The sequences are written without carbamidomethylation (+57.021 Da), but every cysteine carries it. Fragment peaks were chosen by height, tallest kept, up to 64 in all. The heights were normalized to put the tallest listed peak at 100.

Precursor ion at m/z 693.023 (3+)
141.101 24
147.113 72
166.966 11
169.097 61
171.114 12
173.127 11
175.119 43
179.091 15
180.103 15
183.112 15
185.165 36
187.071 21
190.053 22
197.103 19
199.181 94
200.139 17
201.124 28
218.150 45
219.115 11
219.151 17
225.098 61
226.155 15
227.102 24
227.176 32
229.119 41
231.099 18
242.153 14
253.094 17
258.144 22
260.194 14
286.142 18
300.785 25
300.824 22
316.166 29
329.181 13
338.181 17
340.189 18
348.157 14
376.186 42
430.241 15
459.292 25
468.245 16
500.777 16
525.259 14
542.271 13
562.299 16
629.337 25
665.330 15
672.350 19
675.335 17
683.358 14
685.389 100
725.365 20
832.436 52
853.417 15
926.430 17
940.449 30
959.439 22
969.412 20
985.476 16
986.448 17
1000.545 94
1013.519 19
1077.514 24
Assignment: LIDHM[+15.9949]VQSHPAFPELQAK 99%
Formula: C93H145N25O27S | Theoretical neutral mass: 2076.0462 Da | Cleavages seen: 9 of 17 | Source protein: FGGY carbohydrate kinase domain-containing protein (Fggy, F1LSP9) | Residues: 368-385
Peak assignments: 147.11 (y1), 199.18 (a2), 200.14 (y2-18), 201.12 (y2-17), 218.15 (y2), 219.15 (y2 isotope), 227.18 (b2), 316.17 (PAF internal), 329.18 (y3-17), 340.19 (PEL internal), 459.29 (y4), 468.25 (PELQ internal), 500.78 (y9(2+)), 562.30 (b5-64), 685.39 (y6), 725.37 (b6), 853.42 (b7), 940.45 (b8), 1000.55 (y9), 1013.52 (b9-64), 1077.51 (b9)

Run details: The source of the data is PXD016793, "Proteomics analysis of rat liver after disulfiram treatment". Sample from Rattus norvegicus. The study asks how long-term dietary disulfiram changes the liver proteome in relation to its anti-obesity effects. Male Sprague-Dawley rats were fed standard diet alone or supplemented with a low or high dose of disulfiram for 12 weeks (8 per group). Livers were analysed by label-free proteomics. Experimental condition: strain: Sprague-Dawley; material: liver; treatment: none (standard diet alone); dose: 0 mg/kg body weight; medium: standard diet; time: 12 weeks. Enzyme: trypsin. These are HCD spectra acquired on Q Exactive.